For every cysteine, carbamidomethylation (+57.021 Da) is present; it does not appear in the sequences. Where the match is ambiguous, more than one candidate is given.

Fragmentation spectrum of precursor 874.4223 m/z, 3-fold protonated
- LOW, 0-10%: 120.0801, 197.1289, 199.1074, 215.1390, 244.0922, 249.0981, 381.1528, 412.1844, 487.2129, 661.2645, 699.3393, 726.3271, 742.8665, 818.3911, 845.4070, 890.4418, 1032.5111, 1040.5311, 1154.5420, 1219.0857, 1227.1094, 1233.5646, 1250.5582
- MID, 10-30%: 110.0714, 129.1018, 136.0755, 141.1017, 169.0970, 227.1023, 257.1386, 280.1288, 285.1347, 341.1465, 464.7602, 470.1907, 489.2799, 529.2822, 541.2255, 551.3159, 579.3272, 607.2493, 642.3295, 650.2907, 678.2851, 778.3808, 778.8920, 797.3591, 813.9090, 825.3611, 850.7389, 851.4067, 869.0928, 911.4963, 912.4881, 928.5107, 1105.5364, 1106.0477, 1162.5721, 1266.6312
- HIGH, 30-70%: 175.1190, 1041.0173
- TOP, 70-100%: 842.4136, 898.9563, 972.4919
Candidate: APENEHFLGAASNPEEPWRNSLR (prob. 99%)
Elemental formula: C114H169N35O37 | Calculated monoisotopic mass: 2620.2419 Da | Precursor error: +1.2 ppm | Intensity explained: 81% | Bonds covered: 16 of 22 | Measured neutral mass: 2620.245 Da
Fragment matches:
imm(H)	110.0714
imm(F)	120.0801
a2	141.1017
b2	169.0970
y1	175.1190
internal-PE-CO	199.1074
internal-PE	227.1023
internal-EN	244.0922
internal-HF-CO	257.1386
b3-H2O	280.1288
internal-HF	285.1347
internal-PEN	341.1465
internal-NEH	381.1528
b4	412.1844
y7++	464.7602
internal-PENE	470.1907
y4	489.2799
y8++	529.2822
b5	541.2255
internal-PENEH	607.2493
y10++	642.3295
a6	650.2907
b6-NH3	661.2645
b6	678.2851
y12++	742.8665
y13++	778.3808
a7	797.3591
y14++	813.9090
y21+++	818.3911
b7	825.3611
y15++	842.4136
y22+++	850.7389
y16-NH3++	890.4418
y16++	898.9563
y7-NH3	911.4963
y7	928.5107
y17++	972.4919
y18-NH3++	1032.5111
y8-NH3	1040.5311
y18++	1041.0173
y19++	1105.5364
y19++ iso1	1106.0477
y20++	1162.5721
y10-NH3	1266.6312

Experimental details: Precursor fragmentation: HCD. Material: synthetic peptides.